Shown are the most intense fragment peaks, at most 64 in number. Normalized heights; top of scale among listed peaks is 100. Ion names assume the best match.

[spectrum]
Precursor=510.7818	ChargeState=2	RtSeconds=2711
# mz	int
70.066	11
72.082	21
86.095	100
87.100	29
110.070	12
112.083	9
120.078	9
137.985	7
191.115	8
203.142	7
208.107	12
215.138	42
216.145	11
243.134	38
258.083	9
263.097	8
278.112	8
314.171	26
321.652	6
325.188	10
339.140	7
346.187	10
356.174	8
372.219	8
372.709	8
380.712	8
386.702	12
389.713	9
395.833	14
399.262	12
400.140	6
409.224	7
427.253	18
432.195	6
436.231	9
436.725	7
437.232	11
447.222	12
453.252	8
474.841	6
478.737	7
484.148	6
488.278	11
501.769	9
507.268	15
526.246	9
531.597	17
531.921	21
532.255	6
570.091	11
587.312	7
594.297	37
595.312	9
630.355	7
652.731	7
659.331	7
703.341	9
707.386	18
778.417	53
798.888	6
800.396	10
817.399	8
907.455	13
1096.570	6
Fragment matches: 86.095 imm L/I; 120.078 imm F; 215.138 a2; 243.134 b2; 314.171 b3; 380.712 y8-H2O^2; 389.713 y8^2; 399.262 a4; 427.253 b4; 436.231 y4; 501.769 prec-H2O^2; 507.268 y5; 594.297 y6; 707.386 y7; 778.417 y8; 907.455 y9
Best candidate: LEALSAGGFR
Estimated confidence: fairly confident, 90%
Monoisotopic mass: 1019.5400 Da; Precursor mass error: +8.9 ppm; Protein match: Adenylyl cyclase-associated protein (L484_027433, W9S8N2); Observed mass: 1019.549 Da

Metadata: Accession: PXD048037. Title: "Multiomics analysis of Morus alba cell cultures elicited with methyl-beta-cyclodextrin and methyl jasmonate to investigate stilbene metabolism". Species sampled: Morus alba. Conditions of this sample: material: suspension culture cells; extract: total protein, phenol extraction, tryptic digest; treatment: control (unelicited); time: 24 h. The peptides come from proteins digested with trypsin. Spectra were recorded on 6550 iFunnel Q-TOF LC/MS using CID fragmentation.